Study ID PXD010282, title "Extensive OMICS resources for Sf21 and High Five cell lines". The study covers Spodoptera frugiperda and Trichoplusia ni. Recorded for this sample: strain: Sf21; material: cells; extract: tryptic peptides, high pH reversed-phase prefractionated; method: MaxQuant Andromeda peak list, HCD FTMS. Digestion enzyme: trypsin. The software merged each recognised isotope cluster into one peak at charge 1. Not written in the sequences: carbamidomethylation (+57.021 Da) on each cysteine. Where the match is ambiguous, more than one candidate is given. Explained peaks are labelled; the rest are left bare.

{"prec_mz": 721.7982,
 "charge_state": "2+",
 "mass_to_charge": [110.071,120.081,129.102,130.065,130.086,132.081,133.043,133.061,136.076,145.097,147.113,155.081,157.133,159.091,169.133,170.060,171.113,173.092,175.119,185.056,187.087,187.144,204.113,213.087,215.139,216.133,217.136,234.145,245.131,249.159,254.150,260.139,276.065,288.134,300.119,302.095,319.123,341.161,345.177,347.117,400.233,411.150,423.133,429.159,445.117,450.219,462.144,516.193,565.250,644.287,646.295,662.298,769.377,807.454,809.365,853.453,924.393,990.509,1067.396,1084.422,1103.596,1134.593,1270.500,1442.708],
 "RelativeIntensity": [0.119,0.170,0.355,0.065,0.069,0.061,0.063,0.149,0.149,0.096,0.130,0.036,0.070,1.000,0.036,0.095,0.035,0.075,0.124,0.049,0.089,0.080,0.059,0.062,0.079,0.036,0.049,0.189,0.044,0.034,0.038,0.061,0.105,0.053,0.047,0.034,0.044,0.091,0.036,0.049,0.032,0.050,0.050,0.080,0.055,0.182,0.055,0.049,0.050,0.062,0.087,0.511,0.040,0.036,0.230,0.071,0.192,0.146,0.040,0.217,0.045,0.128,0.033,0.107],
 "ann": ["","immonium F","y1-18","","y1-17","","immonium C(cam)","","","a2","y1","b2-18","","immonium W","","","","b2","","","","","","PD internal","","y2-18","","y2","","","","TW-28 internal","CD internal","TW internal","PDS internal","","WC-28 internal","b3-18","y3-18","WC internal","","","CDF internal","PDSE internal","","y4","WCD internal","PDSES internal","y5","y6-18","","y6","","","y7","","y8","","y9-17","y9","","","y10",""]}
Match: ATWCDFPDSESK (almost certain, 99%)
PTMs: only the fixed ones
Chemical formula: C62H87N15O23S
Calculated monoisotopic mass: 1441.5820 Da
Bond coverage: 9 of 11
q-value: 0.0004
Residues the ladder does not order: A1-T2, S9-E10